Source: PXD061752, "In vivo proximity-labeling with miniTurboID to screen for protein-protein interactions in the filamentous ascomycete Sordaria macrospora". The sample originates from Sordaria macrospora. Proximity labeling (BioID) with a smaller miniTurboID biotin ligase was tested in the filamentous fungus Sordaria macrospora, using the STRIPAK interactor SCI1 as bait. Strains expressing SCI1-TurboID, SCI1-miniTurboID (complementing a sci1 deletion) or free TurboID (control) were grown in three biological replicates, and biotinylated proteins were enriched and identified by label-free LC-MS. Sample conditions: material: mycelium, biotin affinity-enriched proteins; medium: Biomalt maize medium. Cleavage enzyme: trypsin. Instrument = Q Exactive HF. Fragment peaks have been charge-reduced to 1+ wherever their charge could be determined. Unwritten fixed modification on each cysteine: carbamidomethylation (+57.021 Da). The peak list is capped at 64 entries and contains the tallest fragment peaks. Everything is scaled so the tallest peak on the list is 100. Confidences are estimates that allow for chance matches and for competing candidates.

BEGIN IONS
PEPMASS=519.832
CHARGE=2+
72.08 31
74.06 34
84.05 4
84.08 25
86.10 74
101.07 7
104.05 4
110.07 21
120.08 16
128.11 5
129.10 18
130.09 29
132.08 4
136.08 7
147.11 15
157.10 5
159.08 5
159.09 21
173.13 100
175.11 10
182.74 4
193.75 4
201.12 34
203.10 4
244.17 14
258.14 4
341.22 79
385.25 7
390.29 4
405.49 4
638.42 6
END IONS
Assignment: TVTVLAIPPK
Chance of being right: 98%
Formula: C49H87N11O13 | Calculated monoisotopic mass: 1037.6485 Da | Share of listed intensity explained: 78% | Organism: Sordaria macrospora | Residues the ladder does not order: T1-V2, T3-V4, L5-I7
What each peak is: 173.13 is a2 | 341.22 is y3 | 86.10 is Imm-L/I | 74.06 is a1 | 201.12 is b2 | 72.08 is Imm-V | 130.09 is y1-NH3 | 84.08 is Imm-K-NH3 | 129.10 is y1-H2O | 147.11 is y1 | 244.17 is y2 | 385.25 is int. TVLA | 638.42 is y6